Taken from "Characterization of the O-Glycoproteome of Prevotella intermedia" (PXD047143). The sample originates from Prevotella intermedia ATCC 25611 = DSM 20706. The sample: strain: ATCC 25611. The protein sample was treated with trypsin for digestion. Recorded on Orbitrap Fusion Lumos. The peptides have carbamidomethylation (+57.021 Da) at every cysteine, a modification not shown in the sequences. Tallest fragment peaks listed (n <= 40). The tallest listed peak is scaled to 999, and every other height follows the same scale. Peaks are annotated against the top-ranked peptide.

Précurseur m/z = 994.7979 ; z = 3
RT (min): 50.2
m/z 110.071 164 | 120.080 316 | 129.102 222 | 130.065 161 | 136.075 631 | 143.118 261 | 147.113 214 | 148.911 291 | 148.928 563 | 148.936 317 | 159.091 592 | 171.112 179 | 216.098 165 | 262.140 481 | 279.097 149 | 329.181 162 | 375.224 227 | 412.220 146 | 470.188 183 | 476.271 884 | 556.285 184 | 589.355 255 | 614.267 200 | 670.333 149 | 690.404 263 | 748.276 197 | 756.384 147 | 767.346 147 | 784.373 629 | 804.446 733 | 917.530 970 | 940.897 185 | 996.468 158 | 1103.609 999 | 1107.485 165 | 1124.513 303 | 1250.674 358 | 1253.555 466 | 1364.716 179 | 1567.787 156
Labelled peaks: 147.113 y1 +K, 262.140 y2 +D, 375.224 y3 +L, 476.271 y4 +T, 589.355 y5 +I, 690.404 y6 +T, 804.446 y7 +N, 917.530 y8 +L, 1103.609 y9 +W, 1250.674 y10 +F, 1364.716 y11 +N, 171.112 b2 +GI, 556.285 b5 +TFH, 670.333 b6 +N, 784.373 b7 +N, 1124.513 b10 +PNE, 1253.555 b11 +E, 129.102 y1-H2O, 767.346 b7-NH3, 1107.485 b10-NH3, 143.118 a2, 756.384 a7, 216.098 int. NT, 279.097 int. YD, 329.181 int. LNT, 470.188 int. PNEE, 748.276 int. PNEEYD, 110.071 immonium H, 120.080 immonium F, 136.075 immonium Y, 159.091 immonium W
Putative IDs: {"GITFHNNPNEEYDSNFWLNTITLDK": "99%"}
Chemical formula: C134H192N34O44
Theoretical neutral mass: 2981.3832 Da
Precursor mass error: -3.8 ppm
Matched intensity: 83%
Bonds covered: 17 of 24